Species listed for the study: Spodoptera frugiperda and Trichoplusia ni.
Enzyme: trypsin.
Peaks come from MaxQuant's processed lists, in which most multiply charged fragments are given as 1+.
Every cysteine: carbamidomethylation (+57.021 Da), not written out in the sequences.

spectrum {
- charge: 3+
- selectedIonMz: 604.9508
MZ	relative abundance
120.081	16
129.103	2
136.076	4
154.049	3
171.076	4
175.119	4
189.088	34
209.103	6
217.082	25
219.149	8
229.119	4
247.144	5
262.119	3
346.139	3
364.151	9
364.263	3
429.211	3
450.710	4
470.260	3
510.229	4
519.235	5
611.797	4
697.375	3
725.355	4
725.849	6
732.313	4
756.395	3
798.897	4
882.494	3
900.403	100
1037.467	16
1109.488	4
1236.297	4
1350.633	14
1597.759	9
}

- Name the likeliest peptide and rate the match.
  SEFVELAHPASYFCR
ID confidence: very high, 99%

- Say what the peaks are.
  120.081 is Imm-F | 136.076 is Imm-Y | 175.119 is y_1 | 189.088 is a_2 | 209.103 is int. AH | 217.082 is b_2 | 219.149 is int. FV-CO | 229.119 is int. VE | 247.144 is int. FV | 346.139 is b_3-H2O | 364.151 is b_3 | 450.710 is y_7(2+) | 510.229 is y_8-H2O(2+) | 519.235 is y_8(2+) | 725.355 is y_12(2+) | 732.313 is y_5 | 798.897 is y_13(2+) | 900.403 is y_7 | 1037.467 is y_8 | 1350.633 is y_11

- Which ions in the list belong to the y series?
  y1, y5, y7, y8, y11, y12 and y13.